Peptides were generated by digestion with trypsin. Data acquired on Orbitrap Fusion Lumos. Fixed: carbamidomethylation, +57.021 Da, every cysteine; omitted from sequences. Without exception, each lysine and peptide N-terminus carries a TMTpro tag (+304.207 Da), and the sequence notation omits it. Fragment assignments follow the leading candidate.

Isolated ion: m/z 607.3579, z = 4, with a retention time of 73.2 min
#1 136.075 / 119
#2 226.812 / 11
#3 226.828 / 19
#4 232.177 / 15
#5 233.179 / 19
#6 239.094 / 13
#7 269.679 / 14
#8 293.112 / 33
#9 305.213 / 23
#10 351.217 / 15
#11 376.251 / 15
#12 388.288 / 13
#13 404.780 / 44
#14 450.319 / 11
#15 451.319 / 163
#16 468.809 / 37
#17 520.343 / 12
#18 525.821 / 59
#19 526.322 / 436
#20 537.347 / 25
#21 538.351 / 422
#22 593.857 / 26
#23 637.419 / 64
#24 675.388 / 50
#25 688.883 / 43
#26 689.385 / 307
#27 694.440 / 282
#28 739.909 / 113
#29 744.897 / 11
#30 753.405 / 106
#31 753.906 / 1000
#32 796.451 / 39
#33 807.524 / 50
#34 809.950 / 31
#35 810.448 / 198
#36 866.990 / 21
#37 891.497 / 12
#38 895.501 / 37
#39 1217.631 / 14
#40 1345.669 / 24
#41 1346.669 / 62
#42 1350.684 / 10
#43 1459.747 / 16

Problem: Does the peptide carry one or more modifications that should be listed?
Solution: No reportable modification.

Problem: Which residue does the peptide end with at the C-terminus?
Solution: It is lysine (K).

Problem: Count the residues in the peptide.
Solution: Number of residues: 13.

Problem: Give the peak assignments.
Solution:
y1: 451.319
y2: 538.351
y2^2: 269.679
y3: 637.419
y4: 694.440
y5: 807.524
b1: 376.251
b2^2: 404.780
b3^2: 468.809
b4^2: 526.322
b6^2: 689.385
b7^2: 753.906
b8^2: 810.448
b9^2: 866.990
b10^2: 895.501
y2-18: 520.343
b7-18^2: 744.897
int YE: 293.112
imm Y: 136.075
whole tag: 305.213

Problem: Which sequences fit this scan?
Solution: AKQDYYEILGVSK (almost certain)

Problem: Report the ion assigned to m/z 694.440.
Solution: m/z 694.440 is identified as y4, representing the last 4 residues (GVSK), charge 1+.

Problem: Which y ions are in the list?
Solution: y1, y2, y3, y4 and y5.

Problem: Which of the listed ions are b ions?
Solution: b1, b2, b3, b4, b6, b7, b8, b9 and b10.

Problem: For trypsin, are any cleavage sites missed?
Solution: Number missed: 1, directly after K2.